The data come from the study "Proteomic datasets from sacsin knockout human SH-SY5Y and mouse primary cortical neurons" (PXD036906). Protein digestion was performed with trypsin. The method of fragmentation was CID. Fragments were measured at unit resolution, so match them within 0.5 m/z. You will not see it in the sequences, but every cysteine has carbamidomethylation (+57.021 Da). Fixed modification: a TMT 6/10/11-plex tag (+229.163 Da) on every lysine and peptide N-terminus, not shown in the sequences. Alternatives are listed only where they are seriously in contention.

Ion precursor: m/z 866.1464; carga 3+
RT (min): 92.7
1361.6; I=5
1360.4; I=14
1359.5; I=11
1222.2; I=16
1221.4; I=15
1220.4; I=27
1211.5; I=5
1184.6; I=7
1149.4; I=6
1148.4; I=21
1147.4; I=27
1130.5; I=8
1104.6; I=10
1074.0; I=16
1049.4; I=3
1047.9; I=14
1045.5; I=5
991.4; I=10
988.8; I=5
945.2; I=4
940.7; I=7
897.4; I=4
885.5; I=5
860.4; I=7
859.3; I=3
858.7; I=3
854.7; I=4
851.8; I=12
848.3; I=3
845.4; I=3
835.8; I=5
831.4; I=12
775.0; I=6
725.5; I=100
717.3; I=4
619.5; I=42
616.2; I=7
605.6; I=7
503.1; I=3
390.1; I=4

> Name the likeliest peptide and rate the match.
CLLTYKPDVYTYLGIYR
Est. probability: 0.99
Other candidates: none in contention

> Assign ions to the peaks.
725.5 is b8²⁺, 619.5 is b6²⁺, 1147.4 is y9, 1220.4 is b6-NH3, 1148.4 is y9+i, 1074.0 is b14²⁺, 1221.4 is b6-NH3+i, 1047.9 is y15²⁺, 1359.5 is y11, 991.4 is y14²⁺, 1104.6 is y16²⁺, 1130.5 is b15²⁺ or y9-NH3, 940.7 is y13²⁺, 616.2 is b3, 775.0 is b9²⁺, 885.5 is y7, 1211.5 is b16²⁺, 390.1 is b1, 717.3 is b4, 503.1 is b2, 858.7 is y12²⁺

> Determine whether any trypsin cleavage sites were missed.
Count: 0.

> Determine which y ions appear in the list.
y7, y9, y11, y12, y13, y14, y15 and y16.